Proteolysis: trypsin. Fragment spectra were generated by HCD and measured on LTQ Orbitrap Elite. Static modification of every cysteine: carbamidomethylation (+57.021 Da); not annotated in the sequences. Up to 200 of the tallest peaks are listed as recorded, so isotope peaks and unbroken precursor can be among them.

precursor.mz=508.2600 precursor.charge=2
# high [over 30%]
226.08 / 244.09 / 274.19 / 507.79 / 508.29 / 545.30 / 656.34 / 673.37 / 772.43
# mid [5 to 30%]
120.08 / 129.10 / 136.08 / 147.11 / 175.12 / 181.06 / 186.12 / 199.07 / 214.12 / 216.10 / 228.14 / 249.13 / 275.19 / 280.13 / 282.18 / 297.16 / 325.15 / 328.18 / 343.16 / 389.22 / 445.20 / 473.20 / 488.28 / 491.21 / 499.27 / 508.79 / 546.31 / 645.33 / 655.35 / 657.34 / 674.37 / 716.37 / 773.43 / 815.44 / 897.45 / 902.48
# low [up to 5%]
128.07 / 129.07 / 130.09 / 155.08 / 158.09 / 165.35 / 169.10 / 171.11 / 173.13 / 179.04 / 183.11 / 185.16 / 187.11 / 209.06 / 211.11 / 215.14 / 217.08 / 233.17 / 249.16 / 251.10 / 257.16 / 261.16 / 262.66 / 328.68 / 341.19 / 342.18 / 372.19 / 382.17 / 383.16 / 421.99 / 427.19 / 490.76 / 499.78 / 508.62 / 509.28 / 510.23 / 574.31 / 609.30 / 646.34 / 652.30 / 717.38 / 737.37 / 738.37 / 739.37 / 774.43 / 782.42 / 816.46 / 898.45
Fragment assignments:
175.12,y1+
274.19,y2+
389.22,y3+
488.28,y4+
545.30,y5+
673.37,y6+
772.43,y7+
244.09,b2+
343.16,b3+
158.09,y1-NH3+
257.16,y2-NH3+
372.19,y3-NH3+
655.35,y6-H2O+
656.34,y6-NH3+
328.18,y6-H2O++
226.08,b2-H2O+
325.15,b3-H2O+
510.23,b5-H2O+
609.30,b6-H2O+
216.10,a2+
186.12,int(NV-CO)
214.12,int(NV)
228.14,int(VQ)
342.18,int(NVQ)
275.19,y2+ M+1
328.68,y6-H2O++ M+1
546.31,y5+ M+1
657.34,y6-NH3+ M+1
674.37,y6+ M+1
773.43,y7+ M+1
Peptide: ENVQGVDVR
Assignment confidence: 99%
Also possible: none found
Monoisotopic mass: 1014.5094 Da | Bond coverage: 7 of 8 | Observed mass: 1014.505 Da | Order not fixed by the main ion series: E1-N2